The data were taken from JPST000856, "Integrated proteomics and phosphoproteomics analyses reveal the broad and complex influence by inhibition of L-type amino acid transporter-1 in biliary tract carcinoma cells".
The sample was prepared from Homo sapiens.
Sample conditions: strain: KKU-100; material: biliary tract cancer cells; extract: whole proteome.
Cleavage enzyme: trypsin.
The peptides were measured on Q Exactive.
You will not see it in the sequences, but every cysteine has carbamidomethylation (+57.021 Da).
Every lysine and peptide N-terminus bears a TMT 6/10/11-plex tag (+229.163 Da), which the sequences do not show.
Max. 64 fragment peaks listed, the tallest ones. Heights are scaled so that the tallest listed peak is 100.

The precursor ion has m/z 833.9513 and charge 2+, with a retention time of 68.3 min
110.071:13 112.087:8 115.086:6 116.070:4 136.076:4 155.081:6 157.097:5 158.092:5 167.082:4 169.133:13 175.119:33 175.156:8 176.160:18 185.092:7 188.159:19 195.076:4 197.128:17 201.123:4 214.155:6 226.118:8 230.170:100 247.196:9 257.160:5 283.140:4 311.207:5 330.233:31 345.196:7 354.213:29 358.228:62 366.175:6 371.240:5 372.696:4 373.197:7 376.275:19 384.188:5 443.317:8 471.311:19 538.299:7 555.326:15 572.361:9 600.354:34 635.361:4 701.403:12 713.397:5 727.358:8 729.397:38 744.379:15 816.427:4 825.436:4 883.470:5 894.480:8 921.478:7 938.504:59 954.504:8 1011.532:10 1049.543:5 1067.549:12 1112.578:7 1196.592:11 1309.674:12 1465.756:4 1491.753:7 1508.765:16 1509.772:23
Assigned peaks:
- y1 +R, 175.119
- y3 +PV, 371.240
- y5 +PS, 555.326
- y7 +GT, 713.397
- y10 +PGA, 938.504
- y11 +E, 1067.549
- y12 +E, 1196.592
- y13 +L, 1309.674
- b1 +Q, 358.228
- b2 +L, 471.311
- b3 +E, 600.354
- b4 +E, 729.397
- b6 +PG, 883.470
- b7 +A, 954.504
- b8 +G, 1011.532
- b9 +T, 1112.578
- y1-NH3, 158.092
- y2-NH3, 257.160
- y3-NH3, 354.213
- y5-NH3, 538.299
- y10-NH3, 921.478
- y11-H2O, 1049.543
- a1, 330.233
- a2, 443.317
- a3, 572.361
- a4, 701.403
- parent-NH3++, 825.436
- internal-PG, 155.081
- internal-PS-CO, 157.097
- internal-PS-H2O, 167.082
- internal-PV-CO, 169.133
- internal-PS, 185.092
- internal-PV, 197.128
- internal-PGA, 226.118
- internal-PGAG, 283.140
- internal-PGAGT, 384.188
- imm(R-NH3), 112.087
- tag ion, 230.170
Proposed sequence: QLEEPGAGTPSPVR (secure)
Elemental formula: C69[13C]4H120N19[15N]O24
Precursor mass error: -0.5 ppm
Share of listed intensity explained: 73%
Backbone bonds with an ion: 10 of 13
Order not fixed by the main ion series: P5-G6, P10-S11, P12-V13